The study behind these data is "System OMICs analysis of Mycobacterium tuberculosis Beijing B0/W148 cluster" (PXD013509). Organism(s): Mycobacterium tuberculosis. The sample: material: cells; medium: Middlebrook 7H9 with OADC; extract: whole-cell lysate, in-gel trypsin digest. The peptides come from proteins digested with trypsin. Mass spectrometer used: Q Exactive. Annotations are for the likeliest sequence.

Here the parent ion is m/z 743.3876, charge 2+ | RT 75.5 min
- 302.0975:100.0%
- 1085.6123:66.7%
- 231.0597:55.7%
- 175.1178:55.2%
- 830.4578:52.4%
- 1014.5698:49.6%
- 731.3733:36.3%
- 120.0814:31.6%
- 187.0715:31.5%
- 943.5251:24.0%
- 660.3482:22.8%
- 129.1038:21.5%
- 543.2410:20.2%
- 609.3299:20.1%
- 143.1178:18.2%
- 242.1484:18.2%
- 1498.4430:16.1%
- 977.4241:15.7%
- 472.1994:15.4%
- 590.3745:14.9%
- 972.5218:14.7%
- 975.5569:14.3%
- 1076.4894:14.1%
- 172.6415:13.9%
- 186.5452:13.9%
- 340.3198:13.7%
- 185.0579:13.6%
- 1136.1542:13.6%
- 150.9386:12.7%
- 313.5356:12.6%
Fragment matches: {"y1 +R": 175.1178, "y5": 660.3482, "y6 +A": 731.3733, "y7 +V": 830.4578, "y8 +I": 943.5251, "y9 +A": 1014.5698, "y10 +A": 1085.6123, "b2 +DD": 231.0597, "b3 +A": 302.0975, "b5 +VA": 472.1994, "b6 +A": 543.2410, "internal-DA": 187.0715, "internal-AVA": 242.1484}
Matches:
1. DDAVAAIVAWIADR	99%
PTMs: none; Monoisotopic mass: 1484.7623 Da; Error: -1.1 ppm; Share of listed intensity explained: 67%; Species: Mycobacterium tuberculosis; Neutral mass: 1484.761 Da; Stretches of unproven order: W10-D13